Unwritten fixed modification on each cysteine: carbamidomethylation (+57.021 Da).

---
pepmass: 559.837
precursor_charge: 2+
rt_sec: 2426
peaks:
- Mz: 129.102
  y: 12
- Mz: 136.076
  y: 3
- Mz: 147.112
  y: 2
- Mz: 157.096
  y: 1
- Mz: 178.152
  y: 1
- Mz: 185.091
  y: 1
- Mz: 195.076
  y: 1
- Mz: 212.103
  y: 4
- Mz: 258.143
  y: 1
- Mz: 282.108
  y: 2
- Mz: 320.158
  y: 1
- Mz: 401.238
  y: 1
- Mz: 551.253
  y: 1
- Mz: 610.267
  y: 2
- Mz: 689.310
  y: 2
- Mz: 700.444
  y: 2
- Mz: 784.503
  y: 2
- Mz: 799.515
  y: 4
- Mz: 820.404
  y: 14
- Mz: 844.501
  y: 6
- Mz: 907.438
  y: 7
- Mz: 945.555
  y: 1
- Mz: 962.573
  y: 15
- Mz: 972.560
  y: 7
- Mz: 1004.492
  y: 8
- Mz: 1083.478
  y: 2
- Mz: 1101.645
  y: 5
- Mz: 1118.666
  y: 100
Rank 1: GVYVRVGLQK
P(correct): 99%
Matched intensity: 75%
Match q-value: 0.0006
Species: Homo sapiens
What each peak is: 129.102 is a2 | 136.076 is Y immonium | 147.112 is y1 | 157.096 is b2 | 258.143 is y2-NH3 | 320.158 is b3 | 700.444 is y6 | 799.515 is y7 | 844.501 is b8 | 945.555 is y8-NH3 | 962.573 is y8 | 972.560 is b9 | 1118.666 is prec

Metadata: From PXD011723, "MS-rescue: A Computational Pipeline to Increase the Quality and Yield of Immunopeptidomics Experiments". The sample analysed here came from Homo sapiens. The analysis was done without digesting the sample with a protease. MS/MS acquired on Orbitrap Fusion Lumos.